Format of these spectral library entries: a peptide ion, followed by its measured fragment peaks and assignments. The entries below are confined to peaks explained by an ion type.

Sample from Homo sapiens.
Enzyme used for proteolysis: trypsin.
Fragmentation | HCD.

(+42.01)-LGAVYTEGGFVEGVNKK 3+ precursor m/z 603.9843
102.055: I = 115 imm. E
120.080: I = 433 imm. F
128.107: I = 757 a1
129.103: I = 194 y1-H2O
136.076: I = 466 imm. Y
143.117: I = 110 internal AV-CO
147.113: I = 176 y1
171.113: I = 95 internal AV
185.129: I = 214 a2
195.113: I = 346 b2-H2O
203.102: I = 134 internal TE-CO
213.123: I = 704 b2
228.134: I = 87 internal GAV
231.099: I = 135 internal TE
266.151: I = 257 b3-H2O
284.161: I = 999 b3
355.234: I = 131 a4
383.229: I = 321 b4
389.251: I = 204 y3
489.271: I = 99 y9²⁺
517.784: I = 168 y10²⁺
545.342: I = 487 y5
573.307: I = 87 y11-H2O²⁺
582.308: I = 200 y11²⁺
629.332: I = 80 b6-H2O
632.829: I = 529 y12²⁺
656.368: I = 96 y6-H2O
674.384: I = 618 y6
705.356: I = 187 y13-H2O²⁺
714.361: I = 819 y13²⁺
763.900: I = 237 y14²⁺
773.453: I = 447 y7
827.918: I = 241 y16²⁺
920.529: I = 148 y8
977.540: I = 137 y9
1034.566: I = 741 y10
1163.609: I = 455 y11
1264.650: I = 414 y12
How sure: 99%

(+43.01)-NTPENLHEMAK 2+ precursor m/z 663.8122
110.072: I = 252 imm. H
129.102: I = 412 y1-H2O
130.086: I = 244 y1-NH3
147.113: I = 424 y1
158.056: I = 533 b1
199.107: I = 117 internal TP
200.140: I = 68 y2-H2O
218.150: I = 202 y2
227.103: I = 113 internal PE
231.111: I = 64 a2
259.104: I = 190 b2
267.108: I = 68 internal HE
341.145: I = 141 internal PEN
349.190: I = 137 y3
478.233: I = 198 y4
525.758: I = 65 y9-H2O²⁺
526.252: I = 72 y9-NH3²⁺
534.761: I = 999 y9²⁺
576.283: I = 74 y10-H2O²⁺
576.776: I = 78 y10-NH3²⁺
585.286: I = 207 y10²⁺
591.292: I = 92 internal PENLH
615.291: I = 354 y5
654.800: I = 72 precursor-H2O²⁺
655.289: I = 109 precursor-NH3²⁺
720.326: I = 174 internal PENLHE
728.376: I = 143 y6
842.418: I = 274 y7
971.464: I = 172 y8
1068.514: I = 852 y9
How sure: 99%